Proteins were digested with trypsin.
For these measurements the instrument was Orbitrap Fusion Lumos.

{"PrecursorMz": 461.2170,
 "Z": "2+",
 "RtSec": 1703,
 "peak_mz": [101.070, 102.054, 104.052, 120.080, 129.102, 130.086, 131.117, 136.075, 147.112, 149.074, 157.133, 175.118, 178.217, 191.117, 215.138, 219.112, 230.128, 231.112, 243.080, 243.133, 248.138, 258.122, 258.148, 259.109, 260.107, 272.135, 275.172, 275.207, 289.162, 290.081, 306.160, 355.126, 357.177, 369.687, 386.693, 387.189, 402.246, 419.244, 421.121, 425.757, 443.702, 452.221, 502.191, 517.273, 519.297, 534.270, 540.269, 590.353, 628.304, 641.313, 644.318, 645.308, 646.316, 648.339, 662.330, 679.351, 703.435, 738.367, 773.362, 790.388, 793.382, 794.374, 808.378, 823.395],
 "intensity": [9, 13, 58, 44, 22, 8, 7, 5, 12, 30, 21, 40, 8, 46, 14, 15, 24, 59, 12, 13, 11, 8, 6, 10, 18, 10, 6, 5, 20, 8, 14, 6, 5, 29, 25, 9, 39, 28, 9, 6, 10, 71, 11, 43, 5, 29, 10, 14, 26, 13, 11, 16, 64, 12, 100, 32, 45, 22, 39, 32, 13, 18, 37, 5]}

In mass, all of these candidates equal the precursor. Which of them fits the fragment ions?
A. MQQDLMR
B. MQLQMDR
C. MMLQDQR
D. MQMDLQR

Answer: A
The number of matched b and y ions is 7 for A, 4 for B, 2 for C and 4 for D.

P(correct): 99%
Assigned peaks: 101.070 [imm(Q)], 104.052 [imm(M)], 175.118 [y1], 243.080 [b2-17], 260.107 [b2], 306.160 [y2], 357.177 [QDL internal], 386.693 [y6-18(2+)], 387.189 [y6-17(2+)], 419.244 [y3], 534.270 [y4], 644.318 [y5-18], 645.308 [y5-17], 662.330 [y5], 773.362 [y6-17], 790.388 [y6]
Looks chimeric with: QFEDLNR, charge 2, m/z 461.22; its peaks: 289.162 [y2], 402.246 [y3], 517.273 [y4], 646.316 [y5], 793.382 [y6]